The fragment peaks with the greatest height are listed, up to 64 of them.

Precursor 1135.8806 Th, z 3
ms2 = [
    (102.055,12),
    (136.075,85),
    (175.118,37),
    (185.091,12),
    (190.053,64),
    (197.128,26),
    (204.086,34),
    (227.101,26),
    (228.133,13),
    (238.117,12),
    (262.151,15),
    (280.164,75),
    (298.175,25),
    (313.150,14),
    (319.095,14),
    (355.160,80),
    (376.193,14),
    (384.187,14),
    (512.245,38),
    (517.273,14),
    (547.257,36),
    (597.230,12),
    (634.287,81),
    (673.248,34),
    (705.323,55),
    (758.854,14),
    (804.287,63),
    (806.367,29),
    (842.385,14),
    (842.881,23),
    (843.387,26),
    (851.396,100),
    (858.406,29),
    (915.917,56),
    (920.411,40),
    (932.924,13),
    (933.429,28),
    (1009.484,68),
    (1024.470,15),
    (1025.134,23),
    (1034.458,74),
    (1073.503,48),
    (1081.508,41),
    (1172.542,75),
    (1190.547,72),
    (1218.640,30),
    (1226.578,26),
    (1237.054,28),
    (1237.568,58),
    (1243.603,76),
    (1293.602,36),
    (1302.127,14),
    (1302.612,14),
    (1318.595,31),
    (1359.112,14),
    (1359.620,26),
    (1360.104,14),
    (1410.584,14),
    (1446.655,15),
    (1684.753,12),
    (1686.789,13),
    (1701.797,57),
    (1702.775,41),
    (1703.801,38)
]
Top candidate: GIPGFGNTGNISGAPVTYPSAGAQGVNNTASGNNSR via the M+1 peak
How sure: high, 90%
Alternatives: none
Formula: C142H222N46O52; From protein: ATP-dependent RNA helicase DDX42 (DDX42, Q86XP3); Organism: Homo sapiens; Stretches of unproven order: G1-G9, N10-A14, P15-T17, P19-A21, G22-A23, G25-V26, G32-N33
Explained peaks:
| m/z | ion |
|---|---|
| 175.118 | y1 |
| 262.151 | y2 |
| 376.193 | y3 |
| 547.257 | y5 |
| 634.287 | y6 |
| 705.323 | y7 |
| 806.367 | y8 |
| 920.411 | y9 |
| 1034.458 | y10 |
| 1190.547 | y12 |
| 1318.595 | y13 |
| 1446.655 | y15 |
| 1701.797 | y18 |
| 851.396 | y18²⁺ |
| 932.924 | y19²⁺ |
| 1081.508 | y22²⁺ |
| 1302.612 | y27²⁺ |
| 1243.603 | b14 |
| 1172.542 | y12-H2O |
| 1684.753 | y18-NH3 |
| 842.385 | y18-H2O²⁺ |
| 842.881 | y18-NH3²⁺ |
| 1024.470 | y21-NH3²⁺ |
| 1293.602 | y27-H2O²⁺ |
| 1226.578 | b14-NH3 |
| 1686.789 | b18-NH3 |
| 185.091 | internal PS |
| 197.128 | internal PV |
| 228.133 | internal NI |
| 280.164 | internal PVT-H2O |
| 298.175 | internal PVT |
| 313.150 | internal SGAP |
| 384.187 | internal PSAGA |
| 512.245 | internal PSAGAQ |
| 136.075 | immonium Y |
| 843.387 | y18-NH3²⁺ isotope |
| 933.429 | y19²⁺ isotope |

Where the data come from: The analysed material came from Homo sapiens. Conditions of this sample: method: strong cation exchange fractionation; extract: strong cation exchange peptide fraction; fraction: SCX fraction 3. The proteins were cleaved with trypsin. Dissociation method: HCD.